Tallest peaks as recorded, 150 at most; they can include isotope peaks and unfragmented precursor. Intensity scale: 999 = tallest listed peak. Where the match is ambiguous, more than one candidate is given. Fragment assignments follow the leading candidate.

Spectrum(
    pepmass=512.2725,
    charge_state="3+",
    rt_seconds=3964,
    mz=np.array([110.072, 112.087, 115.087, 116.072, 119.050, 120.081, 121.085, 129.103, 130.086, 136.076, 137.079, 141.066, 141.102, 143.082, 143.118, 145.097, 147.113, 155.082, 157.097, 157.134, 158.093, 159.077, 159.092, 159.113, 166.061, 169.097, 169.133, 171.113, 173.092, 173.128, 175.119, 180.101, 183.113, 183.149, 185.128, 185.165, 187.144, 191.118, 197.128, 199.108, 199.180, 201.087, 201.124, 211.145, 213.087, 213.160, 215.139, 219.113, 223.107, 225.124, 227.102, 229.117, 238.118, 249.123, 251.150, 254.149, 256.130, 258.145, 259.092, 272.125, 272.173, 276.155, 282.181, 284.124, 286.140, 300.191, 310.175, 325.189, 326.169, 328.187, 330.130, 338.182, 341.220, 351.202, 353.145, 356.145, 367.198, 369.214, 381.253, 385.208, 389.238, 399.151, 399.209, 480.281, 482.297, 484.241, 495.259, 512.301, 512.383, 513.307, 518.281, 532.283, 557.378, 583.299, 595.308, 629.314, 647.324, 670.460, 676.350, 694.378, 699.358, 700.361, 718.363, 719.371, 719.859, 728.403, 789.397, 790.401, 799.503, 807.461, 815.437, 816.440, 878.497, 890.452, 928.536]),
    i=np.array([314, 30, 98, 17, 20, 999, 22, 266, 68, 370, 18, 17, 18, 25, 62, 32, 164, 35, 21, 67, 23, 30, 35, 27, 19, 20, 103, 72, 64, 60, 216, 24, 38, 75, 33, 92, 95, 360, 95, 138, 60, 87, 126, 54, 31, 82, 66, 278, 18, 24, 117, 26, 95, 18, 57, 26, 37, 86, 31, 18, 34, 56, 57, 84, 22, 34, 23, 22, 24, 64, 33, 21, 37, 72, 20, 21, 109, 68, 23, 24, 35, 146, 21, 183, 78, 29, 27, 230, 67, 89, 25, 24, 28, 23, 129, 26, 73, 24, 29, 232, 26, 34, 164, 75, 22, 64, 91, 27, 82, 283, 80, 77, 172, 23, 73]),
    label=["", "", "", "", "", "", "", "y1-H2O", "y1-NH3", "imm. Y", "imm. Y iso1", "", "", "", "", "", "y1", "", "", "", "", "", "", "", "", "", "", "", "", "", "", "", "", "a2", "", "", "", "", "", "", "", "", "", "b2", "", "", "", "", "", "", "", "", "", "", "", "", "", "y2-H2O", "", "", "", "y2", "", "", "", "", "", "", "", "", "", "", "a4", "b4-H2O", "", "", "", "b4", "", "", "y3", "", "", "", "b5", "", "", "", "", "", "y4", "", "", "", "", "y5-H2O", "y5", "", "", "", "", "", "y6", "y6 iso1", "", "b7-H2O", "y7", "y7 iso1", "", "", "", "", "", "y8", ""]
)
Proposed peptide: LPGTIYTAAEEIEK
Certainty: 0.99
Not ruled out: nothing close
Mods: none | Formula: C69H111N15O24 | Calculated mass: 1533.7926 Da | Precursor error: +2.0 ppm | Bond coverage: 11 of 13 | Protein match: Oxidoreductase, short chain dehydrogenase/reductase family (MXAN_7310, Q1CW00) | Taxon: Myxococcus xanthus

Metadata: The biological material was derived from Myxococcus xanthus DK 1622. The proteins underwent trypsin digestion. The measurements were made on Q Exactive.